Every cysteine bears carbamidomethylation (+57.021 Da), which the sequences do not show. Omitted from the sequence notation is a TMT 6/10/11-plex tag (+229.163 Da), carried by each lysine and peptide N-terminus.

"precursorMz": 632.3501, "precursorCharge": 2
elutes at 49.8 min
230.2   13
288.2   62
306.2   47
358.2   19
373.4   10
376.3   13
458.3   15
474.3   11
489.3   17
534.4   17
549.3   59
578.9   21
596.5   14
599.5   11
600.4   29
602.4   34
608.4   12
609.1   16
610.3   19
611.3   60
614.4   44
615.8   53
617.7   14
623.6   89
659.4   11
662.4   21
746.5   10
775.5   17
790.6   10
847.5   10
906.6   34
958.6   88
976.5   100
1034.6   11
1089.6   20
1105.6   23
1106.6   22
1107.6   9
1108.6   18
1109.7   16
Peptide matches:
1. QMLGSTELR - 99%
Calculated mass: 1262.6856 Da | Precursor error: +0.1 ppm | Explained intensity: 48% | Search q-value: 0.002 | Protein: TATA box-binding protein-associated factor RNA polymerase I subunit C (TAF1C, Q15572) | Observed mass: 1262.686 Da | Order not shown by the fragments: none
Marked peaks:
288.2: y2
358.2: b1
489.3: b2
602.4: b3
623.6: parent-H2O 2+
659.4: b4
662.4: y6
746.5: b5
775.5: y7
847.5: b6
906.6: y8
958.6: b7-H2O
976.5: b7
1089.6: b8

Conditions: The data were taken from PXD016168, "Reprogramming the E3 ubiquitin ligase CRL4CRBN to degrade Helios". Organism: Homo sapiens. Recorded for this sample: run type: fraction series; strain: Jurkat; material: cells; health: T-cell acute lymphoblastic leukemia cell line; time: 4 hours; tmt channels: vehicle (DMSO) x3, ALV1 1 µM, ALV2 1 µM; fraction: 22. Protease: trypsin. These are CID spectra acquired on Orbitrap Fusion Lumos. Fragment tolerance: 0.5 m/z.